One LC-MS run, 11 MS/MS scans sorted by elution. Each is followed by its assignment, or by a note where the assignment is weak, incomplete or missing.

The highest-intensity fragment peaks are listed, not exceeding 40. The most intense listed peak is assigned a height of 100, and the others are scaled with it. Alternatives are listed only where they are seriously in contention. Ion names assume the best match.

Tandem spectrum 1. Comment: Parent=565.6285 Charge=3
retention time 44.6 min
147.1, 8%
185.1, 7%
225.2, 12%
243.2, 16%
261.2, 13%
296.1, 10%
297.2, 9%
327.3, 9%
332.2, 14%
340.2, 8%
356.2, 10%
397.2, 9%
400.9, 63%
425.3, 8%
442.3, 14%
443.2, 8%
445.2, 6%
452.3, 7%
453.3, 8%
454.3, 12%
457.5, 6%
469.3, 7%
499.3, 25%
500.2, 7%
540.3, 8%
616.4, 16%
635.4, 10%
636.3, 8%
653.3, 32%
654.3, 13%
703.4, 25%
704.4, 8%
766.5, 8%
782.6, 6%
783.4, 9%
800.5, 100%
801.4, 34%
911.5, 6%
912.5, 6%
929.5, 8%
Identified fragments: y1 147.1; y2 261.2; y3 332.2; y4 445.2; y6 616.4; y7 703.4; y8 800.5; y8++ 400.9; y9 929.5; b2 243.2; b4 442.3; b5 499.3; b7 653.3; b7++ 327.3; b8 766.5; b11++ 540.3; y8-NH3 783.4; y9-H2O 911.5; y9-NH3 912.5; b2-H2O 225.2; b3-H2O 296.1; b4-NH3 425.3; b7-H2O 635.4; b5 iso1 500.2; b7 iso1 654.3; y7 iso1 704.4; y8 iso1 801.4
Proposed peptide: (ac)-VTAQGPGLEPSGNIANK (confidence 85%)
Precursor mass error: +0.1 ppm | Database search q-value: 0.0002 | Neutral mass: 1693.864 Da

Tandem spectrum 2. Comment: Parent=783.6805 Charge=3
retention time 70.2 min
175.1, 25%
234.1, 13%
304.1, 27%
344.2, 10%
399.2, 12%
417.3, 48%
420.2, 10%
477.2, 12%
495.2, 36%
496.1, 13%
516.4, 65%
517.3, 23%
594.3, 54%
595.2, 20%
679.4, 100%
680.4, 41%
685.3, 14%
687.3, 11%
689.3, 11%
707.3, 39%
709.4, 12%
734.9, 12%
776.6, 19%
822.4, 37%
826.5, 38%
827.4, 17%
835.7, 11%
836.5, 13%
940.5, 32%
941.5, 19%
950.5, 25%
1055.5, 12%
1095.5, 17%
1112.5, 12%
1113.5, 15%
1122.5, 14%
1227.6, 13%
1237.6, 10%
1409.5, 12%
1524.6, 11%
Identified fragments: y1 175.1; y2 304.1; y3 417.3; y4 516.4; y5 679.4; y6 826.5; y7 940.5; y8 1055.5; y9 1112.5; y10 1227.6; b4 495.2; b5 594.3; b6 707.3; b7 822.4; b8 950.5; b10 1122.5; b11 1237.6; b13 1409.5; b15++ 835.7; y3-H2O 399.2; y9-NH3 1095.5; b4-H2O 477.2; b6-H2O 689.3; b4 iso1 496.1; y4 iso1 517.3; b5 iso1 595.2; y5 iso1 680.4; y6 iso1 827.4; y7 iso1 941.5
Proposed peptide: (ac)-ADEHVIDQGDDGDNFYVIER (confidence 75%)
Neutral mass: 2348.020 Da

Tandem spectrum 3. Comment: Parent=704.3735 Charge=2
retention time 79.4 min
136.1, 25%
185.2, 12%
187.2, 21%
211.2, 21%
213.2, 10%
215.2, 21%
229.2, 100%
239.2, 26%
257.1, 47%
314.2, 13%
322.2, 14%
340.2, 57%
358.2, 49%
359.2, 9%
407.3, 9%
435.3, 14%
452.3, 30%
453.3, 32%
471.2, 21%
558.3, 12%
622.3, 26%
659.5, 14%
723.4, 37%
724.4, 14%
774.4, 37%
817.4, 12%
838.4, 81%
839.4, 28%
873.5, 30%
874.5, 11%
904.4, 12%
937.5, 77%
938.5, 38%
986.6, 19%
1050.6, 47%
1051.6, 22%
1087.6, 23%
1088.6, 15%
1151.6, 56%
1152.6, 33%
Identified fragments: y4 452.3; y6 622.3; y7 723.4; y8 838.4; y9 937.5; y10 1050.6; y11 1151.6; b2 257.1; b3 358.2; b4 471.2; y4-NH3 435.3; b2-H2O 239.2; b3-H2O 340.2; b4-H2O 453.3; a2 229.2; b3 iso1 359.2; y7 iso1 724.4; y8 iso1 839.4; y9 iso1 938.5; y10 iso1 1051.6; y11 iso1 1152.6
Proposed peptide: (ac)-TLTIVDTGIGM(ox)TK (confidence 40%); alternatively (ac)-TLTLVDTGIGM(ox)TK (confidence 40%)
Neutral mass: 1406.732 Da

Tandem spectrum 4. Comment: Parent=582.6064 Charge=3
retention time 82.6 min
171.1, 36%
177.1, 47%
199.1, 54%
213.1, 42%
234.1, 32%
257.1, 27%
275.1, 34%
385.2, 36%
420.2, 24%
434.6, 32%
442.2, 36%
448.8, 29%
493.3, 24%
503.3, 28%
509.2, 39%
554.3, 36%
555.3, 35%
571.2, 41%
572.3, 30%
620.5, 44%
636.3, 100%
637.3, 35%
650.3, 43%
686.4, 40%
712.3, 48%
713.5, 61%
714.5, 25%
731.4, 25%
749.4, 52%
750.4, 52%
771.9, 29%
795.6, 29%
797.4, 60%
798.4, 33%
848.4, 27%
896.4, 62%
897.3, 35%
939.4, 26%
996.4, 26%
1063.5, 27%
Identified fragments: y2 234.1; y4 420.2; y6 636.3; y7 749.4; y8 848.4; b3 503.3; b4 650.3; b5 797.4; b6 896.4; b6++ 448.8; y7-H2O 731.4; y6 iso1 637.3; b5 iso1 798.4; b6 iso1 897.3
Proposed peptide: C(nem)HHFFVVLSEADSK with an M+2 precursor (confidence 90%)
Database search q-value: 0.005 | Neutral mass: 1744.797 Da (M+2 peak)

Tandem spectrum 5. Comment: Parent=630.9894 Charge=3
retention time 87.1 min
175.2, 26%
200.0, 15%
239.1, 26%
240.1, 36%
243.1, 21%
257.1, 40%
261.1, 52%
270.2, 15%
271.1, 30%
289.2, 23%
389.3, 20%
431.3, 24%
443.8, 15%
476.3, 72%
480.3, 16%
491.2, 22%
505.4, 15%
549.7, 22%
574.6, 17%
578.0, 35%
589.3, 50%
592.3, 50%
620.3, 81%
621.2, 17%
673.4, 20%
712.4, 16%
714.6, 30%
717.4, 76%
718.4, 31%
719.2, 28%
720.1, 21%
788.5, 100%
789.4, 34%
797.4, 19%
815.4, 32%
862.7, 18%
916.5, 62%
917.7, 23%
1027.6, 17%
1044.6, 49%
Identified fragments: y1 175.2; y3 389.3; y4 476.3; y4++ 239.1; y5 589.3; y6 717.4; y7 788.5; y8 916.5; y9 1044.6; b2 289.2; b4 491.2; b5 620.3; y2-H2O 270.2; y9-NH3 1027.6; a2 261.1; a5 592.3; b5 iso1 621.2; y6 iso1 718.4; y7 iso1 789.4; y8 iso1 917.7
Proposed peptide: (ac)-VFSDEVQQQAQLSTIR (confidence 85%)
Precursor mass error: -1.0 ppm | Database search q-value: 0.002 | Neutral mass: 1889.946 Da

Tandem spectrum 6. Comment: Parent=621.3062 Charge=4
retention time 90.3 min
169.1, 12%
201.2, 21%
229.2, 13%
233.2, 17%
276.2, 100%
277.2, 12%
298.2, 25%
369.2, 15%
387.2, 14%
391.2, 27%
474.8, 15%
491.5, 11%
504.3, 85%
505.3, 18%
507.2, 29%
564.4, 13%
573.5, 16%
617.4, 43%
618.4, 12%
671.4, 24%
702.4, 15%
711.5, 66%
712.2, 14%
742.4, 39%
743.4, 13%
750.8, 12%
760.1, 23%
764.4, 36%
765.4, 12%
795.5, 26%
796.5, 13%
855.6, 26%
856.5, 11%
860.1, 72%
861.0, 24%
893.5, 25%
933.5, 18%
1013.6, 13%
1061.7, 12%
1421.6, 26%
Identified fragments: y2 276.2; y3 391.2; y4 504.3; y5 617.4; y6 764.4; y7 893.5; y9 1061.7; y17+++ 671.4; b2 229.2; b11++ 573.5; b13 1421.6; b13++ 711.5; b13+++ 474.8; b14++ 760.1; b14+++ 507.2; b15++ 795.5; b16++ 860.1; b17++ 933.5; b11-H2O++ 564.4; b13-H2O++ 702.4; b14-H2O++ 750.8; a2 201.2; y4 iso1 505.3; y5 iso1 618.4; y6 iso1 765.4
Proposed peptide: (ac)-VSGQGLHEGHTFEPAEFIIDTR (confidence 60%)
Neutral mass: 2481.196 Da

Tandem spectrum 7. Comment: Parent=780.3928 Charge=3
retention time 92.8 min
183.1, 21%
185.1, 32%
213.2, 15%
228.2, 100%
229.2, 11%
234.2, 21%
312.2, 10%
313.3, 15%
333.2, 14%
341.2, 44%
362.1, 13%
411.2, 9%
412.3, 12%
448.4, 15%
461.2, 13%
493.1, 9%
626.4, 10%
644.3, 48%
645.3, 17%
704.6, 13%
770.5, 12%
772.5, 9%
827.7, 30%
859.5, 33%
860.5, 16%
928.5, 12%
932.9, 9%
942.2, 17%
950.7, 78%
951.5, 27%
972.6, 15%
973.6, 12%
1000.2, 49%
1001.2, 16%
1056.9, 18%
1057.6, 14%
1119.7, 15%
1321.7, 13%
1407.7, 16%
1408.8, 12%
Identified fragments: y2 234.2; y3 333.2; y4 448.4; y6 644.3; y7 772.5; y8 859.5; y9 972.6; y10 1119.7; y13 1407.7; y13++ 704.6; b3 228.2; b4 341.2; y6-H2O 626.4; a4 313.3; a5 or y11+++ 412.3; y6 iso1 645.3; y8 iso1 860.5; y9 iso1 973.6; y13 iso1 1408.8
Proposed peptide: GAVLVC(nem)DM(ox)SSNFLSKPVDVSK with an M+2 precursor (confidence 98%)
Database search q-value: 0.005 | From protein: Phosphoserine aminotransferase (PSAT1, Q9Y617) | Protein positions: 170-190 | Neutral mass: 2338.157 Da (M+2 peak)

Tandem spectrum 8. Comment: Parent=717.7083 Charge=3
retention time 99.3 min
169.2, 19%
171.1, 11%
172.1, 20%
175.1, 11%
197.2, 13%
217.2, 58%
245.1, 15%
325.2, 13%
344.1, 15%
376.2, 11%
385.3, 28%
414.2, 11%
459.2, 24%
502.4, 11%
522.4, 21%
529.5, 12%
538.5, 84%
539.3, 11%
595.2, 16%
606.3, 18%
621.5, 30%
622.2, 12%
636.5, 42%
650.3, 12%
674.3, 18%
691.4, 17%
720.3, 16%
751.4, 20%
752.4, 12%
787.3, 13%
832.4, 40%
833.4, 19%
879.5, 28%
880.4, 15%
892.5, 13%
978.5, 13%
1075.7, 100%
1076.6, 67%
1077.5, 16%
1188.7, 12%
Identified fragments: y1 175.1; y3 385.3; y4 522.4; y5 650.3; y6 751.4; y6++ 376.2; y7 879.5; y8 978.5; y9 1075.7; y9++ 538.5; y10 1188.7; y10++ 595.2; y6 iso1 752.4; y7 iso1 880.4; y9 iso1 1076.6
Proposed peptide: M(ox)IPC(nem)DFLIPVQTQHPIR with an M+2 precursor (confidence 98%)
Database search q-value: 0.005 | Neutral mass: 2150.103 Da (M+2 peak)

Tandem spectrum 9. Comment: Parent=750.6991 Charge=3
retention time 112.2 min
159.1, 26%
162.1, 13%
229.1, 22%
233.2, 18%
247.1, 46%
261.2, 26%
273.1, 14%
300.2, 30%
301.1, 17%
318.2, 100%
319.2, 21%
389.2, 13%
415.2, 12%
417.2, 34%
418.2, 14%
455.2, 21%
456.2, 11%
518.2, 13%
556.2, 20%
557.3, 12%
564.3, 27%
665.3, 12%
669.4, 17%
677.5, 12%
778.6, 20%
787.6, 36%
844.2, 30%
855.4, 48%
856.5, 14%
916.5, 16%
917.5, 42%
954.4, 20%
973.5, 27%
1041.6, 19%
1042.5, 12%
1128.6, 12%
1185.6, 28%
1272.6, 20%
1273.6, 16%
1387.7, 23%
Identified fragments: y2 261.2; y4 455.2; y5 556.2; y6 669.4; y8 855.4; y9 954.4; y10 1041.6; y11 1128.6; y12 1185.6; y13 1272.6; y14 1387.7; y15++ 787.6; y16++ 844.2; y17++ 917.5; b2 247.1; b3 318.2; b4 417.2; b5 564.3; b6 677.5; y15-H2O++ 778.6; b2-H2O 229.1; b3-H2O 300.2; a1 162.1; a4 389.2; immonium W 159.1; y8 iso1 856.5; y10 iso1 1042.5; y13 iso1 1273.6
Proposed peptide: (ac)-FGAVFLWDSGSSVGEITGHNK (confidence 80%)
Neutral mass: 2249.075 Da

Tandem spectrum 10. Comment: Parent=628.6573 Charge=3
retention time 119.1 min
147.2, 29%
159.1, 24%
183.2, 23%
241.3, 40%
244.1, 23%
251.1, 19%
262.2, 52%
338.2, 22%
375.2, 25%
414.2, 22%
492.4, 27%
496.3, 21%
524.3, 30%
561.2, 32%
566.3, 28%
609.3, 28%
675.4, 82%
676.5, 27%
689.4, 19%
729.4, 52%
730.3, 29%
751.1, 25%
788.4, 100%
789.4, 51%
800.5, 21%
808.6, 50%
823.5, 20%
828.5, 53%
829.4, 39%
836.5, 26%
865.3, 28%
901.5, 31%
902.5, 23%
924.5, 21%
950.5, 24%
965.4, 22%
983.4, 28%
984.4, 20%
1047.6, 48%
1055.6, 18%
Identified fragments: y1 147.2; y2 262.2; y3 375.2; y4 561.2; y5 675.4; y5++ 338.2; y6 788.4; y7 901.5; y11++ 751.1; y12++ 808.6; y13++ 865.3; b7 983.4; b7++ 492.4; y2-H2O 244.1; b2-H2O 251.1; b6-H2O 836.5; b7-H2O 965.4; a2 241.3; immonium W 159.1; y5 iso1 676.5; y6 iso1 789.4; b7 iso1 984.4
Proposed peptide: (ac)-ILDKC(nem)NEIINWLDK (confidence 75%)
Neutral mass: 1882.950 Da

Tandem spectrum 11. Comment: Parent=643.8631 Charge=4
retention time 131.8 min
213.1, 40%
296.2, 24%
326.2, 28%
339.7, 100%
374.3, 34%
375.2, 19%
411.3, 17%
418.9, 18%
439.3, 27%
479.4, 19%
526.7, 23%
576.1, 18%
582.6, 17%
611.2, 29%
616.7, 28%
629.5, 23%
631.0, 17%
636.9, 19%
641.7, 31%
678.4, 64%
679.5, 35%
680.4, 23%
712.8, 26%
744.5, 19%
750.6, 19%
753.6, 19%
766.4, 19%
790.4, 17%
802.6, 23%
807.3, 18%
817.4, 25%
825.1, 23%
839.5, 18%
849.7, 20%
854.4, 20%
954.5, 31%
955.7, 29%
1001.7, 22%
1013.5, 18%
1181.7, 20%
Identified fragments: y6 678.4; y6++ 339.7; y7 807.3; y8 954.5; y16+++ 636.9; y20++ 1181.7; b3 326.2; b4 439.3; b10++ 582.6; b13++ 753.6; y7-NH3 790.4; a4 411.3; y6 iso1 679.5
Proposed peptide: LPDLIIFLHTLNN(deam)IFEPHVAVR (confidence 50%); alternatively LPDLIIFLHTLN(deam)NIFEPHVAVR (confidence 30%)
Neutral mass: 2571.423 Da

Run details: The study covers Homo sapiens and Mus musculus. The study asks whether disrupting selenocysteine metabolism upstream of GPX4 drives oxidative cell death, measuring protein S-cysteinylation. PSTK-knockout human HT-1080 cells and Txnrd1-knockout mouse Pfa1 cells were treated with or without buthionine sulfoximine to deplete glutathione, in the presence of liproxstatin-1, and cysteinylated, NEM-capped and unmodified cysteines were quantified in the same run. Sample details: extract: in-gel tryptic digest. Digestion protease: trypsin. Instrument and fragmentation method: Orbitrap Fusion Lumos, HCD. Low-resolution MS/MS; allow 0.5 m/z on fragment masses.